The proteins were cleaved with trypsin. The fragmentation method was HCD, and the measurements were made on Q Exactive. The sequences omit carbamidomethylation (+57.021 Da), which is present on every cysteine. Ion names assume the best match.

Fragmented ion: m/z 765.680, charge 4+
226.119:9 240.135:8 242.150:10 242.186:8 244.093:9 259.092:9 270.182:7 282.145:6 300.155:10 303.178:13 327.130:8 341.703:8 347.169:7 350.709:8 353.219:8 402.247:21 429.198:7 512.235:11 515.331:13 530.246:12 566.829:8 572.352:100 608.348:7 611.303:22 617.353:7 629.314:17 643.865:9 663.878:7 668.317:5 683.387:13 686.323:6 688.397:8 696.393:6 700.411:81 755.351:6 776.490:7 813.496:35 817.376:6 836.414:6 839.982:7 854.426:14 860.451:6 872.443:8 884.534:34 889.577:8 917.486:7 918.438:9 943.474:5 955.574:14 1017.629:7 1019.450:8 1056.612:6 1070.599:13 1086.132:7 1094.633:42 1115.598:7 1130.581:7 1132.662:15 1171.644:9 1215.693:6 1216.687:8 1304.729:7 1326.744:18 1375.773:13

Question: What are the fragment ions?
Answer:
internal PQ	226.119
internal QL	242.150
internal QD	244.093
internal EE	259.092
internal GLV	270.182
b3-H2O	282.145
b3	300.155
y2	303.178
y6++	350.709
y3	402.247
b4	429.198
b5-H2O	512.235
y4	515.331
b5	530.246
y5	572.352
b6-H2O	611.303
b6	629.314
y6-NH3	683.387
y6	700.411
b8-H2O	755.351
y7	813.496
b9-H2O	854.426
b9	872.443
y8	884.534
y9	955.574
y10	1056.612
y20++	1094.633
b22-NH3++	1115.598
y11	1171.644

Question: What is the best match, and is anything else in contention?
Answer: GLEETVGSVPALRPQLIQDTAALQGLVQR
Assignment confidence: confident, 99%

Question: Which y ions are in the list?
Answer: y2, y3, y4, y5, y6, y7, y8, y9, y10, y11 and y20.